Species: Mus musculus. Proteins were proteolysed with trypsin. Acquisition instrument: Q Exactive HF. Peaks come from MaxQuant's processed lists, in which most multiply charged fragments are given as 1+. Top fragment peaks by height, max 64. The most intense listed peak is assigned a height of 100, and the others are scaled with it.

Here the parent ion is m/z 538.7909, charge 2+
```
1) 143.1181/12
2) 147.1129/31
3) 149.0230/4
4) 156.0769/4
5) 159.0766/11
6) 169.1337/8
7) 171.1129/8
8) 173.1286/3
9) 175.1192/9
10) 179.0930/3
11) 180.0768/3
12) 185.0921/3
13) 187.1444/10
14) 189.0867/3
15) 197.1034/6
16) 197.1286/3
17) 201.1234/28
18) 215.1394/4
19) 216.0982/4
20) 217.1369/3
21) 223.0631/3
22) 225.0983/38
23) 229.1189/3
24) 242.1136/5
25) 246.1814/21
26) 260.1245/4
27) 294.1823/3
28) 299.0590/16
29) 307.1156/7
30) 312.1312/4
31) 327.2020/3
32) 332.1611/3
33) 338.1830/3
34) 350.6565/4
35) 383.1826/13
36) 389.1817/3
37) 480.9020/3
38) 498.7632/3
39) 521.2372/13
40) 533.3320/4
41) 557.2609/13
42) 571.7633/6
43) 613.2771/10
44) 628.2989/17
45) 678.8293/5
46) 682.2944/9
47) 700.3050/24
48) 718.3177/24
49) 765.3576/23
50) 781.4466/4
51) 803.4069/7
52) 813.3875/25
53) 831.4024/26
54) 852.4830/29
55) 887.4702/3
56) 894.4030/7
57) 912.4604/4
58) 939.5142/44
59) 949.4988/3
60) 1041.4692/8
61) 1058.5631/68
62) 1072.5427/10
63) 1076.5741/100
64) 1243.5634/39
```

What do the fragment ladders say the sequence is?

At charge 2+, a precursor m/z of 538.7909 gives a neutral mass of 1075.567 Da.

y series (read from the C-terminus; start 19.018, water plus a proton):
y1 147.1129: +128.0951 = K
y2 246.1814: +99.0685 = V
y? 533.3320: +287.1506 = possibly M + R
y? 781.4466: +248.1146 = possibly F + T
y? 852.4830: +71.0364 = A
y? 939.5142: +87.0312 = S
Subtracting the last y ion from MH+: 137.06 = H

b series read N-terminus first; origin at a proton (1.007):
b2 225.0983: +224.0910 = possibly H + S
b? 718.3177: +493.2194 = a gap of unknown composition
b? 831.4024: +113.0847 = L/I
From the end of the b ladder to the whole peptide (MH+, less water): 227.16 = possibly K + V

From b 718.3177, y 533.3320 and the neutral mass: 174.07 = a mass that would fit S + S

The steps fix HSA{248.1146}{174.07}LVK, where a mass stands for residues that they leave open. I and L are not distinguished.

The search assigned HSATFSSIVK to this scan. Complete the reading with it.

248.1146 = TF (calculated 248.116)
174.07 = SS (calculated 174.064)
Total: 1075.566 Da calculated, 1075.567 Da from the precursor.

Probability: 99%
Peak labels: 147.11 -> y1, 246.18 -> y2, 533.33 -> y5, 781.45 -> y7, 852.48 -> y8, 939.51 -> y9, 225.10 -> b2, 718.32 -> b7, 831.40 -> b8, 613.28 -> b6-H2O, 700.31 -> b7-H2O, 350.66 -> b7-H2O++, 813.39 -> b8-H2O, 912.46 -> b9-H2O, 197.10 -> a2, 803.41 -> a8, 1076.57 -> prec, 242.11 -> internal SAT-H2O, 260.12 -> internal SAT